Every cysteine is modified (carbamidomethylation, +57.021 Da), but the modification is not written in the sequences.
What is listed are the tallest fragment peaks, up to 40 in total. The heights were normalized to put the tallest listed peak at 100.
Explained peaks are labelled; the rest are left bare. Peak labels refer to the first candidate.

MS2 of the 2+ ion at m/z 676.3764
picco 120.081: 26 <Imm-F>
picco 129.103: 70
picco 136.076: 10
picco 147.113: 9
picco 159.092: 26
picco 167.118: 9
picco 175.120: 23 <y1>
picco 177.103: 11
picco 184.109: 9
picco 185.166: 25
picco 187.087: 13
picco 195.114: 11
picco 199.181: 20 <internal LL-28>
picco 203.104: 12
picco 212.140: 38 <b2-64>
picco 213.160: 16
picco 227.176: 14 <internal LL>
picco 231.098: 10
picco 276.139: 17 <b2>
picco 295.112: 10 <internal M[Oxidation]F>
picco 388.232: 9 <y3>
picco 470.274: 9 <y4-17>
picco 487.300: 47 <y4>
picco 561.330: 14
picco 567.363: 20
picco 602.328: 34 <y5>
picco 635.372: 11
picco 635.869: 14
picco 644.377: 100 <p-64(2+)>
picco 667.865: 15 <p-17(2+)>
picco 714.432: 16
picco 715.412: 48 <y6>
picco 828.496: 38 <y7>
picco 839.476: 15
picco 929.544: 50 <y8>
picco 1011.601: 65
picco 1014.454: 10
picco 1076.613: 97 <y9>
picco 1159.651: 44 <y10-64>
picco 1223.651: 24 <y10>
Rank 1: KM[Oxidation]FTLLDVVNR, 0.99
Mods: oxidation on M2; Monoisotopic mass: 1350.7330 Da; Precursor error: +3.9 ppm; Matched intensity: 63%; Bonds covered: 9 of 10; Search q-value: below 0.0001; Species: Homo sapiens

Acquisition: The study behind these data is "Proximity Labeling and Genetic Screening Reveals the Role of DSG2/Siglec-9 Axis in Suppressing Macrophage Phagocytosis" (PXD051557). Source organism: Homo sapiens. Recorded for this sample: strain: A375 melanoma cell line; material: cells; extract: streptavidin enrichment of biotinylated proteins. Digestion: trypsin. The mass spectrometer used was Q Exactive, with HCD as the fragmentation method.